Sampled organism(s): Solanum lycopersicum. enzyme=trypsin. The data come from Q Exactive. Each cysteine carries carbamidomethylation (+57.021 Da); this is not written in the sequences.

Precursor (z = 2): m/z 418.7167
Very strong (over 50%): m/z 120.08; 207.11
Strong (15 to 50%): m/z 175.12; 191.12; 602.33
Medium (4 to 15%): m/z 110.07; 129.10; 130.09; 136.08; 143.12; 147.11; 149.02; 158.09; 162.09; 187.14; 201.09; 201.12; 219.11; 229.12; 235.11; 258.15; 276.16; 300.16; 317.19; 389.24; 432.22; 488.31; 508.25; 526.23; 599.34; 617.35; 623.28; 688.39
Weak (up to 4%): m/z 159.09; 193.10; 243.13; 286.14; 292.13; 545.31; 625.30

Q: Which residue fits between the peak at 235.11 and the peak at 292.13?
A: Difference 57.02, in line with glycine (G) (residue mass 57.02).

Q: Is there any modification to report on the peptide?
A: Nope.

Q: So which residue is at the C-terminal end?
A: Arginine, i.e. R.

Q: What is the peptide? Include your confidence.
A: SFGIDAAR
Posterior probability: 99%

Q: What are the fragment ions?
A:
- 175.12: y1 +R
- 317.19: y3 +AA
- 432.22: y4 +D
- 545.31: y5 +I
- 602.33: y6 +G
- 235.11: b2 +SF
- 292.13: b3 +G
- 158.09: y1-NH3
- 207.11: a2
- 286.14: GID internal
- 300.16: IDA internal
- 120.08: F immonium